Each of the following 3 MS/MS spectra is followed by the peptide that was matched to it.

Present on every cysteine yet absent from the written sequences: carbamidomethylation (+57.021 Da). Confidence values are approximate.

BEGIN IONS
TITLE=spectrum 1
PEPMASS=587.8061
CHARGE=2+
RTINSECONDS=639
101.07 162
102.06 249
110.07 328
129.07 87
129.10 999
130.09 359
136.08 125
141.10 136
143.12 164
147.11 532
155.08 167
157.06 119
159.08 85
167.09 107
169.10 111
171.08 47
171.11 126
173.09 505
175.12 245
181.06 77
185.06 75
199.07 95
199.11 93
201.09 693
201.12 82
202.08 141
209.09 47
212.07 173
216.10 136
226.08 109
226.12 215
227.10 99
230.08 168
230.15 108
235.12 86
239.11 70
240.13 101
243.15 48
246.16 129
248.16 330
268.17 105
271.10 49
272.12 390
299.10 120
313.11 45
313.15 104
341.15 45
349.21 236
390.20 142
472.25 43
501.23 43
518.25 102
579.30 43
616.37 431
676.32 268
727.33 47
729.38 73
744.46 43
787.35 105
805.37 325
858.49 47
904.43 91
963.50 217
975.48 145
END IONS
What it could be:
1. [Formyl]-NSSNKPAVTTK, probability 85%
Elemental formula: C48H83N15O19; Theoretical neutral mass: 1173.5990 Da; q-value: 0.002; Neutral mass: 1173.598 Da
What each peak is: 129.10 is y1-H2O; 130.09 is y1-NH3; 147.11 is y1; 202.08 is a2; 212.07 is b2-H2O; 230.08 is b2; 230.15 is y2-H2O; 248.16 is y2; 268.17 is PAV internal; 299.10 is b3-H2O; 349.21 is y3; 579.30 is prec-NH3++; 616.37 is y6; 727.33 is b7; 744.46 is y7

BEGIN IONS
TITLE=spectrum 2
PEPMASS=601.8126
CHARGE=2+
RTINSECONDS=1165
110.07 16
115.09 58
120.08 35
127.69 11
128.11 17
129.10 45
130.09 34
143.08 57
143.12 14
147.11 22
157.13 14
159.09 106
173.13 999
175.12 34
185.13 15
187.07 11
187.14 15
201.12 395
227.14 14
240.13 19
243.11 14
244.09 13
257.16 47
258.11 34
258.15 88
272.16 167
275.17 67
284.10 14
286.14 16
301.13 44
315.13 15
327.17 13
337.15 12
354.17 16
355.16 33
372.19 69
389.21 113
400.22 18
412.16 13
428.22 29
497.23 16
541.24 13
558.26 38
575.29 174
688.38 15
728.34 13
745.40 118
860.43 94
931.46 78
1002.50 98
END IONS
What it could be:
1. SLAADGIWNQK, probability 95%
Elemental formula: C53H83N15O17; Theoretical neutral mass: 1201.6091 Da; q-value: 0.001; Neutral mass: 1201.611 Da; Specificity: one end was not made by the enzyme
What each peak is: 115.09 is AA-CO internal; 129.10 is y1-H2O; 130.09 is y1-NH3; 143.08 is AA internal; 147.11 is y1; 157.13 is LA-CO internal; 159.09 is immonium W; 173.13 is a2; 185.13 is LA internal; 187.07 is AD internal; 201.12 is b2; 243.11 is NQ internal; 244.09 is ADG internal; 257.16 is y2-H2O; 258.11 is AAD internal; 258.15 is y2-NH3; 272.16 is b3; 275.17 is y2; 286.14 is DGI internal; 301.13 is WN internal; 315.13 is AADG internal; 372.19 is y3-NH3; 389.21 is y3; 497.23 is b6-H2O; 558.26 is y4-NH3; 575.29 is y4; 688.38 is y5; 745.40 is y6; 860.43 is y7; 931.46 is y8; 1002.50 is y9

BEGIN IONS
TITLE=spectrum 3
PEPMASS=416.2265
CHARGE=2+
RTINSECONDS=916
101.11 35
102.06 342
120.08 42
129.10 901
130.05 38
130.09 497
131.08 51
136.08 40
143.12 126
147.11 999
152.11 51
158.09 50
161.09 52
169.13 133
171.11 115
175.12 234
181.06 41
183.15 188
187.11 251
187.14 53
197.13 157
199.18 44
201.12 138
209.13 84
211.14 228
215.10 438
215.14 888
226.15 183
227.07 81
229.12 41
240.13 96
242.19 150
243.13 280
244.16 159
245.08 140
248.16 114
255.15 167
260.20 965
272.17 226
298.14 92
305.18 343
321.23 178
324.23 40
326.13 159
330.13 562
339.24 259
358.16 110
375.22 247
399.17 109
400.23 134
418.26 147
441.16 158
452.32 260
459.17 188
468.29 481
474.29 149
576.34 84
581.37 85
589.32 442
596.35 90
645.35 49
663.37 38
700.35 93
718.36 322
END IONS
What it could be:
1. LEDVDLK, probability 99%
Elemental formula: C36H62N8O14; Theoretical neutral mass: 830.4385 Da; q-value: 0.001; Neutral mass: 830.438 Da; Specificity: one end was not made by the enzyme
What each peak is: 101.11 is immonium K; 102.06 is immonium E; 129.10 is y1-H2O; 130.09 is y1-NH3; 147.11 is y1; 215.14 is a2; 242.19 is y2-H2O; 243.13 is b2; 260.20 is y2; 330.13 is DVD internal; 358.16 is b3; 375.22 is y3; 459.17 is EDVD internal; 474.29 is y4; 589.32 is y5; 700.35 is y6-H2O; 718.36 is y6

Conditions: Proteolysis was carried out with trypsin. MS2 spectra: HCD, acquired on Q Exactive HF.